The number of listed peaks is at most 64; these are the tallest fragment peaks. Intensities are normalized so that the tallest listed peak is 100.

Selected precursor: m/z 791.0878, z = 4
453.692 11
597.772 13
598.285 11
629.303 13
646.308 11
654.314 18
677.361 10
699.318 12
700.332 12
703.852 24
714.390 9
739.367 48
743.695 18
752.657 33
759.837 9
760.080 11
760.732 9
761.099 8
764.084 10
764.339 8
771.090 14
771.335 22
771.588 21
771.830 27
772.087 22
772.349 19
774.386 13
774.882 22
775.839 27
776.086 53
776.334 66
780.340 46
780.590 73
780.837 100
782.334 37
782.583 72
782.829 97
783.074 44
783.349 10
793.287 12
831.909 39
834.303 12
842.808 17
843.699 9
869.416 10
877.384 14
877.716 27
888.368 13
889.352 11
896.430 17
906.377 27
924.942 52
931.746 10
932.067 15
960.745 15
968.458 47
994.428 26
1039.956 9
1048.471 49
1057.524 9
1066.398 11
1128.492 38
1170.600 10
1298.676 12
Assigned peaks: no ion series assigned
First choice: none found
Measured neutral mass: 3160.322 Da

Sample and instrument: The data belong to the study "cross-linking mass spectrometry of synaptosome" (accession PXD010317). This sample is of Mus musculus origin. Synaptosomes/microsomes isolated by sucrose-gradient centrifugation, cross-linked with 1 mM DSSO, reduced, alkylated, Lys-C/trypsin digested, SCX fractionated; C18 reversed-phase LC on Orbitrap with CID-MS2-MS3-ETD-MS2 acquisition. Conditions of this sample: run type: fraction series; strain: C57BL/6; material: hippocampus; extract: synaptosome fraction; treatment: DSSO cross-linking; fraction: SCX fraction 17. The digesting enzyme was trypsin. Fragmentation by CID; spectra measured on LTQ Orbitrap Elite.